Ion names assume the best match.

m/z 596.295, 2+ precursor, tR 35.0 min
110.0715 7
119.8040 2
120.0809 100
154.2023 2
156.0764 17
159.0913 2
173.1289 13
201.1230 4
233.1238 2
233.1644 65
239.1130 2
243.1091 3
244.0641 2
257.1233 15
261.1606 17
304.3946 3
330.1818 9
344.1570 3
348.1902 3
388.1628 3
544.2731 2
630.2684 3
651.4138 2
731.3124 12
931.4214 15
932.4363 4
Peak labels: y1 +H 156.0764, y2 +T 257.1233, y3 +M 388.1628, y5 +NQ 630.2684, y6 +T 731.3124, y8 +SI 931.4214, b2 +FL 261.1606, b3 +S 348.1902, y2-H2O 239.1130, b3-H2O 330.1818, a2 233.1644, internal LS-CO 173.1289, internal LS 201.1230, internal NQ 243.1091, internal TNQ 344.1570, Imm-H 110.0715, Imm-F 120.0809
Leading candidate: FLSITNQMTH (confident)
Mods: none
Theoretical neutral mass: 1190.5754 Da
Explained intensity: 93%
Measured neutral mass: 1190.575 Da
Termini: one end was not made by the enzyme
Order not fixed by the main ion series: F1-L2, N6-Q7

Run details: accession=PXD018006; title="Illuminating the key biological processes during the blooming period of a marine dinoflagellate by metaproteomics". The sample was obtained from Prorocentrum donghaiense. The sample: material: cells (field phytoplankton); setting: coastal sea, dinoflagellate bloom area; extract: tryptic peptides, high-pH reversed-phase fraction. The proteins were cleaved with trypsin. Instrument: Q Exactive HF, HCD.